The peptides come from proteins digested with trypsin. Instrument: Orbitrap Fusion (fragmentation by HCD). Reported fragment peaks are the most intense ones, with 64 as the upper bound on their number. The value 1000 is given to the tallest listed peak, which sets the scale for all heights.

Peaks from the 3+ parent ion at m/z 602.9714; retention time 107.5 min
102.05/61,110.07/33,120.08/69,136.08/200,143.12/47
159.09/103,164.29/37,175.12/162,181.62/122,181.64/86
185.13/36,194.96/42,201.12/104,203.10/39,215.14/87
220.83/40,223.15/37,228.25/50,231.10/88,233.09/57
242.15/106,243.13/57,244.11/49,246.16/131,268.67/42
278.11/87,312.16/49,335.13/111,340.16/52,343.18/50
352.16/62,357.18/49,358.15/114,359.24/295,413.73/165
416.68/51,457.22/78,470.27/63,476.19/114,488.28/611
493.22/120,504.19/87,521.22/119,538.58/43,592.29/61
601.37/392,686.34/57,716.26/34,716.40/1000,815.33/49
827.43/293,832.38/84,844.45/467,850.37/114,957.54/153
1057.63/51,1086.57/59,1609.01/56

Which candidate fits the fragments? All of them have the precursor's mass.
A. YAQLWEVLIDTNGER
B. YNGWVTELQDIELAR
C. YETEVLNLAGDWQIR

Option B: YNGWVTELQDIELAR.

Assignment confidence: firm, 99%
Fragment annotation:
- Imm-E, 102.05
- Imm-Y, 136.08
- Imm-W, 159.09
- y1, 175.12
- int(VT), 201.12
- int(TE-CO), 203.10
- int(EL-CO), 215.14
- int(TE), 231.10
- int(LQ), 242.15
- int(EL), 243.13
- int(GW), 244.11
- y2, 246.16
- b2, 278.11
- b3, 335.13
- int(GWV), 343.18
- int(LQD), 357.18
- int(NGW), 358.15
- y3, 359.24
- y7-H2O++, 413.73
- int(NGWV), 457.22
- y4-H2O, 470.27
- y4, 488.28
- a4, 493.22
- b4-NH3, 504.19
- b4, 521.22
- y5, 601.37
- y6, 716.40
- y7-NH3, 827.43
- y7, 844.45
- b7, 850.37
- y8, 957.54